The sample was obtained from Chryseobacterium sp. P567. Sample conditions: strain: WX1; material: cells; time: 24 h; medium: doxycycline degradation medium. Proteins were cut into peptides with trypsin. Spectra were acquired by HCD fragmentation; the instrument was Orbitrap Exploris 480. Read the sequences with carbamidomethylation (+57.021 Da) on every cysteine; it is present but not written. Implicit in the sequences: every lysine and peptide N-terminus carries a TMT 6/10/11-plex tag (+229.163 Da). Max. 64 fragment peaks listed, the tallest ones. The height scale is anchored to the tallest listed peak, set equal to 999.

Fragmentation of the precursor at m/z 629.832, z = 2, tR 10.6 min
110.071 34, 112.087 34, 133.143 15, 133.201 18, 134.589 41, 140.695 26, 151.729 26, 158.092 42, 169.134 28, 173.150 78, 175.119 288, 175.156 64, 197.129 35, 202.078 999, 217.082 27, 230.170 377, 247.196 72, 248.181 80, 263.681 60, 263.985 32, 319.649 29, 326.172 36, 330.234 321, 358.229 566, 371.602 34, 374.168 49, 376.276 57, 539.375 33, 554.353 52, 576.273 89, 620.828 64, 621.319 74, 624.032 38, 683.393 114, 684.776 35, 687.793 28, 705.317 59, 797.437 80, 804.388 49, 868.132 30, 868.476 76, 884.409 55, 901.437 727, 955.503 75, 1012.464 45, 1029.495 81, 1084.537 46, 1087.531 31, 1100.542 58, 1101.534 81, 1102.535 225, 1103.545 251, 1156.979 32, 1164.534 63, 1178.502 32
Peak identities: [(175.119, "y1 +R"), (576.273, "y5"), (705.317, "y6 +E"), (804.388, "y7 +V"), (901.437, "y8 +P"), (358.229, "b1 +Q"), (554.353, "b3 +PV"), (683.393, "b4 +E"), (797.437, "b5 +N"), (868.476, "b6 +A"), (955.503, "b7 +S"), (1084.537, "b8 +E"), (158.092, "y1-NH3"), (374.168, "y3-NH3"), (884.409, "y8-NH3"), (330.234, "a1"), (620.828, "precursor-H2O++"), (621.319, "precursor-NH3++"), (169.134, "internal PV-CO"), (197.129, "internal PV"), (217.082, "internal SE"), (326.172, "internal PVE"), (112.087, "imm. R-NH3"), (230.170, "whole tag")]
Candidate: QPVENASER
Confidence: very high
Modified residues: only the fixed ones
Elemental formula: C49[13C]4H88N15[15N]O19
Monoisotopic mass: 1257.6516 Da
Matched intensity: 55%
Cleavages seen: 8 of 8
Neutral mass: 1257.649 Da
Peptide ends: one end was not made by the enzyme